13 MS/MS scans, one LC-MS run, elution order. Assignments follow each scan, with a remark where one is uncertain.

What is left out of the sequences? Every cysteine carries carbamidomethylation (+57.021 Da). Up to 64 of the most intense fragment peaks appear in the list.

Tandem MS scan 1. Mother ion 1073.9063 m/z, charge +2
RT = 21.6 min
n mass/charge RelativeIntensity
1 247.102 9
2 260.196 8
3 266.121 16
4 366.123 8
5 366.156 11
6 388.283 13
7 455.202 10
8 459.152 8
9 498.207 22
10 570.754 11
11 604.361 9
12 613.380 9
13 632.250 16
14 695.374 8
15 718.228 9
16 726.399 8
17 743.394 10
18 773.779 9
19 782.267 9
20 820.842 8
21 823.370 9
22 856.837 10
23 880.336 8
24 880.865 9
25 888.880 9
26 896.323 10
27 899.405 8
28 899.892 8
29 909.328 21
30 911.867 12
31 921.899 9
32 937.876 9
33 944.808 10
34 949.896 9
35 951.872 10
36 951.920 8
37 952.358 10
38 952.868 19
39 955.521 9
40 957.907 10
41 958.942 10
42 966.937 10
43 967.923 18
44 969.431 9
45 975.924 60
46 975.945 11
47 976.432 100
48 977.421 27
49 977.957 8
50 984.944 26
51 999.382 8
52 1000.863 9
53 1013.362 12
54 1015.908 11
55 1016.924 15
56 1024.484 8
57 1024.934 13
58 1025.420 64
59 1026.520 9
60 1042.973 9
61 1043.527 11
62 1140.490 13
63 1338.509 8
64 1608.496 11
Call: HQYSDYDYHS(ph)S(ph)SEKLK
Confidence: more likely than not, 75%
Not ruled out: none
Peak identities: 260.196 (y2), 266.121 (b2), 388.283 (y3), 498.207 (b4-H2O), 570.754 (y9-H3PO4++), 604.361 (y5), 909.328 (b7), 951.872 (b15-H3PO4++), 977.421 (y8-H3PO4), 1000.863 (b15++), 1024.934 (parent-H3PO4++), 1140.490 (y9-H3PO4)

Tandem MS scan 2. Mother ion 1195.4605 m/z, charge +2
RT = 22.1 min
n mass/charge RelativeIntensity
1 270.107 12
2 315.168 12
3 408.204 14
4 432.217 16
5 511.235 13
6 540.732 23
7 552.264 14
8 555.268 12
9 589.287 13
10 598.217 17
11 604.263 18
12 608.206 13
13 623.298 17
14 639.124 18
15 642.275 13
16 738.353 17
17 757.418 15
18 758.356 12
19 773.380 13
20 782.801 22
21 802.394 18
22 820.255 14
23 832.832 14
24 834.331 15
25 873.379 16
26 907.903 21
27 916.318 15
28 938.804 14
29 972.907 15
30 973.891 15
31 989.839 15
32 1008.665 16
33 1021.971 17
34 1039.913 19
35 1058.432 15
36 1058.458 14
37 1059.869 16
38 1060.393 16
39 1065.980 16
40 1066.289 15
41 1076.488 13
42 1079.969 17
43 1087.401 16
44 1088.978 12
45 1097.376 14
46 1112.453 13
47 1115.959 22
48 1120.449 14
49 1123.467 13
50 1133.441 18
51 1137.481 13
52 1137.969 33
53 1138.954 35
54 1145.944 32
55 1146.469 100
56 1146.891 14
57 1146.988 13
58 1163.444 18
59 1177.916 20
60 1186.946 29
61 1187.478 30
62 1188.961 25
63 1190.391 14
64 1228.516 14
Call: NSLVTGGEDDRM(ox)S(ph)VNS(ph)GSSSSK
Confidence: less likely, 15%
Not ruled out: NSLVTGGEDDRM(ox)S(ph)VNSGS(ph)SSSK, less likely, 10%; NSLVTGGEDDRM(ox)SVNS(ph)GS(ph)SSSK, less likely, 5%
Peak identities for the first candidate: 315.168 (b3), 408.204 (y4), 552.264 (y6), 555.268 (b6-NH3), 758.356 (b8), 873.379 (b9), 1146.469 (parent-H3PO4++), 1163.444 (parent-CH4SO++), 1186.946 (parent-NH3++)

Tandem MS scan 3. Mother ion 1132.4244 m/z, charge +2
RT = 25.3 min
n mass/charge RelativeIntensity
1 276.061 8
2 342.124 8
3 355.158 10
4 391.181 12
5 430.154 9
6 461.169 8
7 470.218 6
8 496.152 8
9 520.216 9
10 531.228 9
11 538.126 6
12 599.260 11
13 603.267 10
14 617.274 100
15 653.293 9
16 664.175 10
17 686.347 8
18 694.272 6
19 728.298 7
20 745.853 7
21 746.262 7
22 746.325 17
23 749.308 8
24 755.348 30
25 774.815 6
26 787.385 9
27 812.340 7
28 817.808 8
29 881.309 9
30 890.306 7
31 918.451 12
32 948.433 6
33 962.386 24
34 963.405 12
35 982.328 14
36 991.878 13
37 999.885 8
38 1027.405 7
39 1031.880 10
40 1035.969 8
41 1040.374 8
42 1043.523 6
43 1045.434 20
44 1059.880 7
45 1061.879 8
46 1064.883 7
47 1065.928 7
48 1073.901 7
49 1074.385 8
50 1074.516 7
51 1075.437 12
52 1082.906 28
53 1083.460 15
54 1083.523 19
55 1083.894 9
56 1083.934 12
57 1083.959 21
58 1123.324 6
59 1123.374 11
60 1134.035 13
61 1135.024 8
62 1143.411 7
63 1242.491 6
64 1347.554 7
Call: AISEDSGCDSVT(ph)DTEPEDEK
Confidence: more likely than not, 80%
Not ruled out: AISEDSGCDSVTDT(ph)EPEDEK, less likely, 10%
Peak identities for the first candidate: 391.181 (y3), 520.216 (y4), 599.260 (y5-H2O), 603.267 (b6), 617.274 (y5), 728.298 (y6-H2O), 746.325 (y6), 962.386 (y8), 1040.374 (y18++), 1045.434 (y9-H3PO4), 1143.411 (y9), 1242.491 (y10)

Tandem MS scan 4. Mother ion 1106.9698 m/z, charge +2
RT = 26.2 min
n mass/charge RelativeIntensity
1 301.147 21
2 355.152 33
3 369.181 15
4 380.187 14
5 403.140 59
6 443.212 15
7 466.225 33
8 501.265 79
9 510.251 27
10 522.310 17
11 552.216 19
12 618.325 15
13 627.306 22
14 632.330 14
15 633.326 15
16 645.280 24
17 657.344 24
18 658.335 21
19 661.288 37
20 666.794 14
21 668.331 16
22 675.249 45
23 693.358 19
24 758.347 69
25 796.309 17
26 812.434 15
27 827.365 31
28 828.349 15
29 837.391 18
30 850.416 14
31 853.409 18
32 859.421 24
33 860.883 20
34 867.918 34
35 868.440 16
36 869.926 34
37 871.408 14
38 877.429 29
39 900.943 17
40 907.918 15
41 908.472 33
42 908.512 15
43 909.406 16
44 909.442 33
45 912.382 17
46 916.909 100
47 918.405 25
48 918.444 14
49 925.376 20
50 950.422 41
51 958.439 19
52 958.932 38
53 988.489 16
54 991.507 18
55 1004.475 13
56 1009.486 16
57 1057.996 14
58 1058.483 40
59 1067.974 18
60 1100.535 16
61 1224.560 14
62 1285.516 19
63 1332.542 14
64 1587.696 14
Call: AQT(ph)PPGPSLSGSKS(ph)PCPQEK
Confidence: about even, 60%
Not ruled out: AQTPPGPS(ph)LSGSKS(ph)PCPQEK, less likely, 10%; AQTPPGPSLS(ph)GSKS(ph)PCPQEK, less likely, 5%; AQTPPGPSLSGS(ph)KS(ph)PCPQEK, less likely, 5%
Peak identities for the first candidate: 380.187 (b4-H3PO4), 501.265 (y4), 661.288 (y5), 758.347 (y6), 827.365 (y7-H3PO4), 867.918 (y17-H3PO4++), 907.918 (y17-H2O++), 912.382 (b9-NH3), 916.909 (y17++), 958.439 (y18-H3PO4++), 1057.996 (parent-H3PO4++)

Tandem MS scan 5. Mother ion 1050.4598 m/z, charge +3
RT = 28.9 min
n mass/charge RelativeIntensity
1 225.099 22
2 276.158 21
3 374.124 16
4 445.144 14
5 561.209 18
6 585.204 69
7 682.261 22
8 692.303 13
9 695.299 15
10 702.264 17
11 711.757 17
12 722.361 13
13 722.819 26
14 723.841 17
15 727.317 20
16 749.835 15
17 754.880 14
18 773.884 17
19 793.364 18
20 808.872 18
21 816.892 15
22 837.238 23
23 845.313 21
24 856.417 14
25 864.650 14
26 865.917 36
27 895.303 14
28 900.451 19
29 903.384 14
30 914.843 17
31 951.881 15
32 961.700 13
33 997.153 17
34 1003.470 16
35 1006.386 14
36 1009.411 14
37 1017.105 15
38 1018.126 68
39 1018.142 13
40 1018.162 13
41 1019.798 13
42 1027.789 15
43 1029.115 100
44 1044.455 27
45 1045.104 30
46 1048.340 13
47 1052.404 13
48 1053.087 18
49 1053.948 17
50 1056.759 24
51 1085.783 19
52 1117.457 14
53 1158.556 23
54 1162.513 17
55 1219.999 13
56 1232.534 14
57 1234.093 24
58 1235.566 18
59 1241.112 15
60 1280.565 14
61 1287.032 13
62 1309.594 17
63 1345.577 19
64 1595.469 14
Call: SHM(ox)SGS(ph)PGPGGSNTAPSTPVIGGSDKPGMEEK
Confidence: about even, 50%
Not ruled out: S(ph)HM(ox)SGSPGPGGSNTAPSTPVIGGSDKPGMEEK, less likely, 20%; SHM(ox)S(ph)GSPGPGGSNTAPSTPVIGGSDKPGMEEK, less likely, 15%
Peak identities for the first candidate: 225.099 (b2), 276.158 (y2), 585.204 (b6-H3PO4), 682.261 (b7-H3PO4), 702.264 (b15-H2O++), 722.361 (y14++), 845.313 (b18-NH3++), 856.417 (y17-NH3++), 900.451 (y18++), 951.881 (b20++), 1044.455 (parent-H2O+++), 1048.340 (b11), 1234.093 (y26++)

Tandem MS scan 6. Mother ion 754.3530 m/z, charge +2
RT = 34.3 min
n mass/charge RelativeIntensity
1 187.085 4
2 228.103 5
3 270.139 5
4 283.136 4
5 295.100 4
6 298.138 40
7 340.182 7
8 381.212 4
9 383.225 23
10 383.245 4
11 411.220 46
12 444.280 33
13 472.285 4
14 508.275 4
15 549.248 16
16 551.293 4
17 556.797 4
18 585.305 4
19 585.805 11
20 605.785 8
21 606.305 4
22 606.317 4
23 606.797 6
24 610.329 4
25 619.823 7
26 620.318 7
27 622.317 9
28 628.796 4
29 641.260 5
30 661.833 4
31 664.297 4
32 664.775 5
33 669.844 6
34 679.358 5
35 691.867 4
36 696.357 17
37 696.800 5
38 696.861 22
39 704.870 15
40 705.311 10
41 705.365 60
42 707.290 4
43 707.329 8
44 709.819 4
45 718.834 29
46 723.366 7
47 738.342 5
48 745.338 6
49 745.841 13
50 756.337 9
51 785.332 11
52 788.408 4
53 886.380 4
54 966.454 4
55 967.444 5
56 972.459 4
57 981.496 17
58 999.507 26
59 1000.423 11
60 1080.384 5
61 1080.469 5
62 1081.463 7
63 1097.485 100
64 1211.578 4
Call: APELPNTSSS(ph)PSLK
Confidence: about even, 60%
Not ruled out: APELPNTSS(ph)SPSLK, less likely, 20%; APELPNTS(ph)SSPSLK, less likely, 15%
Peak identities for the first candidate: 298.138 (b3), 383.225 (a4), 411.220 (b4), 444.280 (y4), 508.275 (b5), 549.248 (y10++), 556.797 (y11-H3PO4++), 605.785 (y11++), 622.317 (b6), 669.844 (y13-H3PO4++), 705.365 (parent-H3PO4++), 709.819 (y13-H2O++), 718.834 (y13++), 723.366 (b7), 745.338 (parent-H2O++), 745.841 (parent-NH3++), 785.332 (y7), 788.408 (y8-H3PO4), 886.380 (y8), 966.454 (b10-H3PO4), 999.507 (y10-H3PO4), 1000.423 (y9), 1080.469 (y10-NH3), 1097.485 (y10)

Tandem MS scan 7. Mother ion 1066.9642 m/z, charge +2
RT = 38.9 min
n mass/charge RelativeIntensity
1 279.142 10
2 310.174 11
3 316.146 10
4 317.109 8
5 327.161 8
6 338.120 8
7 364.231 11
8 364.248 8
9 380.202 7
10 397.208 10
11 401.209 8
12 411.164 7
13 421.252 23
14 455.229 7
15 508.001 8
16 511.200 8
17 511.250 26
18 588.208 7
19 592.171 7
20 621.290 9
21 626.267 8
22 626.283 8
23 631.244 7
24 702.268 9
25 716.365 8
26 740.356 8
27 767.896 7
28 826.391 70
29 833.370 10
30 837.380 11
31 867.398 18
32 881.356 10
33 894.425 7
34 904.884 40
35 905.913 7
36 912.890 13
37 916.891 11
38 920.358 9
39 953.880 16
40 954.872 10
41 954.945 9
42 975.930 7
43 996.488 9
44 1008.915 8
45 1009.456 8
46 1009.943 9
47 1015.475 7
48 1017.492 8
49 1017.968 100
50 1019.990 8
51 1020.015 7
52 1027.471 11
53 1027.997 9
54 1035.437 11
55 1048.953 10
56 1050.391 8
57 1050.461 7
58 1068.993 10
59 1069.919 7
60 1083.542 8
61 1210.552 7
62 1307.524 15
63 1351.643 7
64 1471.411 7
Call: IIHGS(ph)ESMDSGISLDNSYK
Confidence: about even, 55%
Not ruled out: IIHGSES(ph)MDSGISLDNSYK, about even, 40%
Peak identities for the first candidate: 310.174 (y2), 317.109 (int DNS), 364.231 (b3), 397.208 (y3), 421.252 (b4), 511.250 (y4), 626.283 (y5), 826.391 (y7), 837.380 (b8-H3PO4), 904.884 (y17-H3PO4++), 953.880 (y17++), 996.488 (y9), 1017.968 (parent-H3PO4++), 1050.391 (b9), 1083.542 (y10), 1307.524 (b12)

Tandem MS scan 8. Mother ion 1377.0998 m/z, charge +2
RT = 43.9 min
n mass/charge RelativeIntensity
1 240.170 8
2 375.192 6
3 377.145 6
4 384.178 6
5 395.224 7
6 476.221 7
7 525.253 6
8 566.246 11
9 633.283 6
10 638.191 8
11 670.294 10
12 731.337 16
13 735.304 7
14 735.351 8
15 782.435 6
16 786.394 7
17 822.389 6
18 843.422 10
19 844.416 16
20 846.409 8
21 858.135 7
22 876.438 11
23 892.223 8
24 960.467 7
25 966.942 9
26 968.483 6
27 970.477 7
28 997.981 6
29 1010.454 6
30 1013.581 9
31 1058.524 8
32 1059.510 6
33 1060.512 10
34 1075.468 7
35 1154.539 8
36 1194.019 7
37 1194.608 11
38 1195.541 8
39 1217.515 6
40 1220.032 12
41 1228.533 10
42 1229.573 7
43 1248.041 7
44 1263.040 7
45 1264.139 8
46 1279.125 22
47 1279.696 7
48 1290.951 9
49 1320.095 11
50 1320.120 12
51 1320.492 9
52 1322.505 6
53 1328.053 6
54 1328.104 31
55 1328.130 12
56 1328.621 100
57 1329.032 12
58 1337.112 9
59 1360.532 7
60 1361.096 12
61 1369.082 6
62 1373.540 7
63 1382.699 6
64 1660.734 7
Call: KAS(ph)PEAAST(ph)PRDPIDVDLPEEAER
Confidence: about even, 45%
Not ruled out: KAS(ph)PEAAS(ph)TPRDPIDVDLPEEAER, about even, 40%
Peak identities for the first candidate: 375.192 (y3), 633.283 (y5), 735.304 (b7), 843.422 (y7), 1154.539 (y10-H2O), 1194.019 (y21++), 1228.533 (y22-H3PO4++), 1328.130 (parent-H3PO4++), 1382.699 (y12)

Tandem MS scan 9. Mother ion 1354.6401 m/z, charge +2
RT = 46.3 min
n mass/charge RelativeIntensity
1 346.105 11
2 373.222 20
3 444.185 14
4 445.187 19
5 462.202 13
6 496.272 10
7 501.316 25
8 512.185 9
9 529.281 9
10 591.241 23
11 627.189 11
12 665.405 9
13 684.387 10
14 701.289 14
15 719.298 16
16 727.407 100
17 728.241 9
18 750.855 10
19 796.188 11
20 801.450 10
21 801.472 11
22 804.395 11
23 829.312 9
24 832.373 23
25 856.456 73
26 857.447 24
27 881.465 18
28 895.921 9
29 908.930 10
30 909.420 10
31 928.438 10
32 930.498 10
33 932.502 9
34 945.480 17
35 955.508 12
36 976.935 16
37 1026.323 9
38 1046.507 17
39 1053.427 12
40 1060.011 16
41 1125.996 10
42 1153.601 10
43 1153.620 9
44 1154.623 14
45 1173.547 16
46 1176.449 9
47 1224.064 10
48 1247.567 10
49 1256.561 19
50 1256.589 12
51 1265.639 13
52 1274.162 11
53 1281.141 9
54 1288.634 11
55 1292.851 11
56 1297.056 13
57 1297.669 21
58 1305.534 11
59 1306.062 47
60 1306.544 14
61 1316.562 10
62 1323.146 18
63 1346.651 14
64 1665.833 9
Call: NM(ox)TVEQLLTGSPTS(ph)PTVEPEKPTR
Confidence: more likely than not, 70%
Not ruled out: NM(ox)TVEQLLTGSPT(ph)SPTVEPEKPTR, less likely, 15%; NM(ox)TVEQLLTGS(ph)PTSPTVEPEKPTR, less likely, 10%
Peak identities for the first candidate: 346.105 (b3-NH3), 373.222 (y3), 444.185 (b4-H2O), 462.202 (b4), 501.316 (y4), 591.241 (b5), 701.289 (b6-H2O), 719.298 (b6), 727.407 (y6), 750.855 (y13-H2O++), 804.395 (a7), 832.373 (b7), 856.456 (y7), 881.465 (b8-CH4SO), 928.438 (b8-NH3), 945.480 (b8), 955.508 (y8), 1046.507 (b9), 1153.620 (y10), 1173.547 (b11-NH3), 1288.634 (y23-H2O++), 1665.833 (y16-H3PO4)

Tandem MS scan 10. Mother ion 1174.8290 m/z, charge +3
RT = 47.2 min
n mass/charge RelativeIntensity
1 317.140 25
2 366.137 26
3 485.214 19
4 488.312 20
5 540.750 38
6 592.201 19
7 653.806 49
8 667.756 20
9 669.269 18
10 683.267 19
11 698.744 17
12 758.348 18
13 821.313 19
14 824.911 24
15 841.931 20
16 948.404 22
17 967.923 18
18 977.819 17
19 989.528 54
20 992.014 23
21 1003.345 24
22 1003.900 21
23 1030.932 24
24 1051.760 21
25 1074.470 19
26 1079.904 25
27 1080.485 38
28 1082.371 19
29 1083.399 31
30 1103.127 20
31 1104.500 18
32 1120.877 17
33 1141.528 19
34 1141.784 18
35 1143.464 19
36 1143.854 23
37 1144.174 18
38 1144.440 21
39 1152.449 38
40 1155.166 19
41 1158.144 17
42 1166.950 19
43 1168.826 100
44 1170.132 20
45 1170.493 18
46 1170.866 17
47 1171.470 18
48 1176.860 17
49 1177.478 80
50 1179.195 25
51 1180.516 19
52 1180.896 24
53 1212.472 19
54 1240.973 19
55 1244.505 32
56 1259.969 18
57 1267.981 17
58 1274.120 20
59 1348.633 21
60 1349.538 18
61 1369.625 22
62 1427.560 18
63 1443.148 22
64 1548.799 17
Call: no peptide assigned

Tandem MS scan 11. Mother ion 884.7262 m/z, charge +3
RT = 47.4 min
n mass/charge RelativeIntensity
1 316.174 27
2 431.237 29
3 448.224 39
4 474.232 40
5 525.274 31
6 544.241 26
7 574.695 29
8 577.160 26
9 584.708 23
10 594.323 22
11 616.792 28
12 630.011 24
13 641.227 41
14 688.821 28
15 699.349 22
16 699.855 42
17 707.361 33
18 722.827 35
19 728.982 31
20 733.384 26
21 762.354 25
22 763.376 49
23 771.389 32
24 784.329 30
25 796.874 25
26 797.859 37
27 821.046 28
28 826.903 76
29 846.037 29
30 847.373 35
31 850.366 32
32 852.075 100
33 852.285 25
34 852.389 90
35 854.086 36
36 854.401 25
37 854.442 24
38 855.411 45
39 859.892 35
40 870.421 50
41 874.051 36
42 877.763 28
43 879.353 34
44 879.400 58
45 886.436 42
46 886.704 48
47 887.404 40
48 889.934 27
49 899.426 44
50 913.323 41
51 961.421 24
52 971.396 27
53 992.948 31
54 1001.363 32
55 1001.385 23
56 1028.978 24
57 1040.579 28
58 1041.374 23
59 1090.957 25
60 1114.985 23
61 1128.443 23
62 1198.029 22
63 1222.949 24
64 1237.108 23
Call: SPLM(ox)HPDALVTAFQQSGSQS(ph)PDSR
Confidence: highly likely, 85%
Not ruled out: none
Peak identities: 474.232 (y4), 641.227 (y5), 688.821 (y13-H3PO4++), 826.903 (b15++), 847.373 (b8-H2O), 852.075 (parent-H3PO4+++), 870.421 (b16++), 889.934 (b17-H2O++), 913.323 (y8), 1128.443 (y10)

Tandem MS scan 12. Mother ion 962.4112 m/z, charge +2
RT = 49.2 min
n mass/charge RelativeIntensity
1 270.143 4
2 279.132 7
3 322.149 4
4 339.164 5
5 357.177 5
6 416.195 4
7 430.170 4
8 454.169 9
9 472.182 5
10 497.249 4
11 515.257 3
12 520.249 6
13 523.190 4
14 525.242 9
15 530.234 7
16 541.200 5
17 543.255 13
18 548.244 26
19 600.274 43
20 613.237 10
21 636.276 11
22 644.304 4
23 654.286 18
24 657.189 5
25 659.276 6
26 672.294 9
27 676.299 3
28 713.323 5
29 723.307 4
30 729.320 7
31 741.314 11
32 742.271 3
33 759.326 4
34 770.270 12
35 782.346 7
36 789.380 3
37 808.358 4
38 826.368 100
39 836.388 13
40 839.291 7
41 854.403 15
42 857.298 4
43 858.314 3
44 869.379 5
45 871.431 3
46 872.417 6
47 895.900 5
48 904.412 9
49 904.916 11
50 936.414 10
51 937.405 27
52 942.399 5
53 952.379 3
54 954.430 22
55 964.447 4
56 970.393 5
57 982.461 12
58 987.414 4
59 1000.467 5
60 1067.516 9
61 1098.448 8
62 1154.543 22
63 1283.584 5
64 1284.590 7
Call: LSSS(ph)WESLQPEPSHPY
Confidence: about even, 40%
Not ruled out: LS(ph)SSWESLQPEPSHPY, less likely, 30%; LSS(ph)SWESLQPEPSHPY, less likely, 30%
Peak identities for the first candidate: 270.143 (b3-H2O), 279.132 (y2), 322.149 (int PSH), 357.177 (b4-H3PO4), 416.195 (y3), 543.255 (b5-H3PO4), 548.244 (int PEPSH), 600.274 (y5), 672.294 (b6-H3PO4), 729.320 (y6), 759.326 (b7-H3PO4), 770.270 (b6), 808.358 (y7-H2O), 826.368 (y7), 839.291 (b7-H2O), 857.298 (b7), 872.417 (b8-H3PO4), 936.414 (y8-H2O), 937.405 (y8-NH3), 942.399 (a8), 952.379 (b8-H2O), 954.430 (y8), 970.393 (b8), 1000.467 (b9-H3PO4), 1067.516 (y9), 1098.448 (b9), 1154.543 (y10), 1283.584 (y11), 1284.590 (y11 isotope)

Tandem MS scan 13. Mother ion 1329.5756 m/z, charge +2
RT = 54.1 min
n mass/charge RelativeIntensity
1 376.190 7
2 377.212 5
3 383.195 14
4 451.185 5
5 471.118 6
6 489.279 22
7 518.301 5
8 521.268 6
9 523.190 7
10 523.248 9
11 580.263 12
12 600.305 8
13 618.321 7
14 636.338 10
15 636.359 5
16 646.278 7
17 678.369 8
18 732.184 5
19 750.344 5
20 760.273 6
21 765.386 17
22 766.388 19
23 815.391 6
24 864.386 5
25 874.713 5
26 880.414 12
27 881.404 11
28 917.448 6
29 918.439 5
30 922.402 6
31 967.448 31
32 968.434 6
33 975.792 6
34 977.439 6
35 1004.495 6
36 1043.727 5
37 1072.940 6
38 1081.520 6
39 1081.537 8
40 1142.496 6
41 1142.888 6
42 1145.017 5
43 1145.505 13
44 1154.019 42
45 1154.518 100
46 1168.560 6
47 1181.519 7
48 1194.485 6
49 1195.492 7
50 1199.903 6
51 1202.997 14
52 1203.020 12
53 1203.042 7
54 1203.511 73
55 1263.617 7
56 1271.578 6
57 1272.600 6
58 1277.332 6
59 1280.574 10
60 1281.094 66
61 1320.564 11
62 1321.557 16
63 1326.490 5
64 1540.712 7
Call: GPVPGDLSQTSEDQS(ph)LSDFEISNR
Confidence: more likely than not, 75%
Not ruled out: GPVPGDLSQTS(ph)EDQSLSDFEISNR, less likely, 5%
Peak identities for the first candidate: 376.190 (y3), 383.195 (int PGDL), 489.279 (y4), 523.248 (b6), 600.305 (y5-H2O), 618.321 (y5), 636.338 (b7), 765.386 (y6), 880.414 (y7), 967.448 (y8), 1154.019 (y21-H3PO4++), 1154.518 (y21-H3PO4++ isotope), 1168.560 (b12), 1194.485 (y21-NH3++), 1203.020 (y21++), 1280.574 (parent-H3PO4++), 1320.564 (parent-H2O++)

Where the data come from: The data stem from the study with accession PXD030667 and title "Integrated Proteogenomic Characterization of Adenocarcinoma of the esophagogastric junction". Sample source (organism): Homo sapiens. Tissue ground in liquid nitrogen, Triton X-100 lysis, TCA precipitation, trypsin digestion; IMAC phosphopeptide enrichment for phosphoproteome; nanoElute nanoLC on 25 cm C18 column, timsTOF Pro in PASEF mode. The peptides come from proteins digested with trypsin.